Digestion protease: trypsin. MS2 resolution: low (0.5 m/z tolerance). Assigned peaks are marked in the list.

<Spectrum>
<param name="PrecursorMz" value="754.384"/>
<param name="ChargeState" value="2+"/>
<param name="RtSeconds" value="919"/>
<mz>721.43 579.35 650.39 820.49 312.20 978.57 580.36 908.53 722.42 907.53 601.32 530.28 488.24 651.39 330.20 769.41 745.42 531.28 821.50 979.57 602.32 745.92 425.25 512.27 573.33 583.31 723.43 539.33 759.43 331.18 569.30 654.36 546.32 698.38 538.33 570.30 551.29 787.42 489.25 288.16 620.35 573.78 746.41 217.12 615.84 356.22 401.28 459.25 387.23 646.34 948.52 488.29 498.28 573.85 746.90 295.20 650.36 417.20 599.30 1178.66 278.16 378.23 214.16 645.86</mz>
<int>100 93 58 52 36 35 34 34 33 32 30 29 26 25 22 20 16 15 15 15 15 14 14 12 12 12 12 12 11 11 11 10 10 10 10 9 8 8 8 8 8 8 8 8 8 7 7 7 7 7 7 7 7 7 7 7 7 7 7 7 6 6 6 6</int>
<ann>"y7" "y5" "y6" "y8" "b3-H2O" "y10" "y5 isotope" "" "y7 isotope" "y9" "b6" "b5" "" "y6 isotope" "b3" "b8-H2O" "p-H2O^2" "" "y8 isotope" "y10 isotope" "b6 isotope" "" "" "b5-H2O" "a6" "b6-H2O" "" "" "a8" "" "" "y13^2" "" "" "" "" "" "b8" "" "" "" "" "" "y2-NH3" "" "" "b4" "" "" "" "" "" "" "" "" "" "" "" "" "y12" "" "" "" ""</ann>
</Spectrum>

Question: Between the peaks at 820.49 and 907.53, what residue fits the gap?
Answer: The spacing of 87.04 matches serine (S), whose residue mass is 87.03.

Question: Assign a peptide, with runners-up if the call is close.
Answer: {"LSEAEASVAAPFTSK": "99%"}

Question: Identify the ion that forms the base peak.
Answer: The annotation at m/z 721.43 is y7, which stands for the last 7 residues (AAPFTSK), charge 1+.